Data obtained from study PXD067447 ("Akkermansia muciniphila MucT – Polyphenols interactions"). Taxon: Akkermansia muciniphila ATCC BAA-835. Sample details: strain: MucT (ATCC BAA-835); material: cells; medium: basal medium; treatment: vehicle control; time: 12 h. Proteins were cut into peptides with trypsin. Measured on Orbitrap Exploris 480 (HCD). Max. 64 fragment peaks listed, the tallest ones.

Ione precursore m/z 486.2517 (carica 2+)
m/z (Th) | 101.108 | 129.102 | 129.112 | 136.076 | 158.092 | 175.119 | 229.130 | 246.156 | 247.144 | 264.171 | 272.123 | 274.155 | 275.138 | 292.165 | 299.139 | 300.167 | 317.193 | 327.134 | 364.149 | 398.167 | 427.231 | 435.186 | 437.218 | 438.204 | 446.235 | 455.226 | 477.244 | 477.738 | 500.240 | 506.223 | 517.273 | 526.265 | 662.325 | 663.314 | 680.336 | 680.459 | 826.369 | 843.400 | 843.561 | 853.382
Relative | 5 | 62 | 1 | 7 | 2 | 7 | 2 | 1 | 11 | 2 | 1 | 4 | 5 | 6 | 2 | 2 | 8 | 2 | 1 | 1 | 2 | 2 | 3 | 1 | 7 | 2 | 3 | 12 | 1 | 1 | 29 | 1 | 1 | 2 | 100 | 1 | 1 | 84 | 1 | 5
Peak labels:
175.119 y1
246.156 y2
317.193 y3
446.235 y4
517.273 y5
680.336 y6
843.400 y7
292.165 b2
455.226 b3
526.265 b4
158.092 y1-NH3
229.130 y2-NH3
300.167 y3-NH3
662.325 y6-H2O
663.314 y6-NH3
826.369 y7-NH3
274.155 b2-H2O
275.138 b2-NH3
437.218 b3-H2O
438.204 b3-NH3
101.108 a1
264.171 a2
427.231 a3
477.244 parent-H2O^2+
477.738 parent-NH3^2+
272.123 int AEA
299.139 int YY-CO
327.134 int YY
364.149 int YAE
435.186 int YAEA
129.112 immonium R
136.076 immonium Y
Ranked matches:
1) KYYAEAAR | 0.99
Calculated mass: 970.4872 Da | Intensity explained: 78% | Bonds covered: 7 of 7 | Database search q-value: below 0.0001 | From protein: Small ribosomal subunit protein uS4 (rpsD, B2UNG3) | Species: Akkermansia muciniphila